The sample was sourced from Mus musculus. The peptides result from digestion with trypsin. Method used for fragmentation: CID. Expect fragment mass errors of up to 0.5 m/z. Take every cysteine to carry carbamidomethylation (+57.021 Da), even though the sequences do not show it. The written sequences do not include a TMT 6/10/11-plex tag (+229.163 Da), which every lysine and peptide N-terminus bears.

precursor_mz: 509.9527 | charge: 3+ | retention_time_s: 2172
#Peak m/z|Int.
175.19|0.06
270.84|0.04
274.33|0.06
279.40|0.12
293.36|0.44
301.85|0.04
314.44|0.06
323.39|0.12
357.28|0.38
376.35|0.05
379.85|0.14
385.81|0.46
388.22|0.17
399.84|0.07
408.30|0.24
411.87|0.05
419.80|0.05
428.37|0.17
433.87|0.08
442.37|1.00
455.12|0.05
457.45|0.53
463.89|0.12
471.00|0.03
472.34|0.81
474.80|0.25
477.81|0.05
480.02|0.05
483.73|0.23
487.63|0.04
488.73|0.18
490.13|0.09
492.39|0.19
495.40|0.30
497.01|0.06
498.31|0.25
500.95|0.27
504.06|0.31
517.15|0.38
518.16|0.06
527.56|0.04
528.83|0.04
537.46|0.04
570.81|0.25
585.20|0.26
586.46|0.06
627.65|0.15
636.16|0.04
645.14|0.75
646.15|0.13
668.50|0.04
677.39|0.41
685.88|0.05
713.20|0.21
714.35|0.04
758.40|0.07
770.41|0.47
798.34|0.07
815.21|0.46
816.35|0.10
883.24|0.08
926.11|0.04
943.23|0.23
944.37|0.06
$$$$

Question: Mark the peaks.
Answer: 388.22 is y3 +NVR, 517.15 is y4 +E, 645.14 is y5 +Q, 323.39 is y5++, 758.40 is y6 +L, 379.85 is y6++, 815.21 is y7 +G, 408.30 is y7++, 943.23 is y8 +Q, 472.34 is y8++, 528.83 is y9++ +I, 585.20 is b3 +NQI, 713.20 is b4 +Q, 357.28 is b4++, 770.41 is b5 +G, 385.81 is b5++, 883.24 is b6 +L, 442.37 is b6++, 570.81 is b8++ +QE, 627.65 is b9++ +N, 677.39 is b10++ +V, 455.12 is b2-NH3, 504.06 is precursor-H2O+++, 518.16 is y4 M+1, 646.15 is y5 M+1, 714.35 is b4 M+1, 816.35 is y7 M+1, 944.37 is y8 M+1

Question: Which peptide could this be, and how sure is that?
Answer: NQIQGLQENVR (99%)

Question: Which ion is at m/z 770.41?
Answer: For m/z 770.41, the assignment is b5: the first 5 residues (NQIQG), charge 1+.

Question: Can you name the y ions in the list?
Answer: y3, y4, y5, y6, y7, y8 and y9.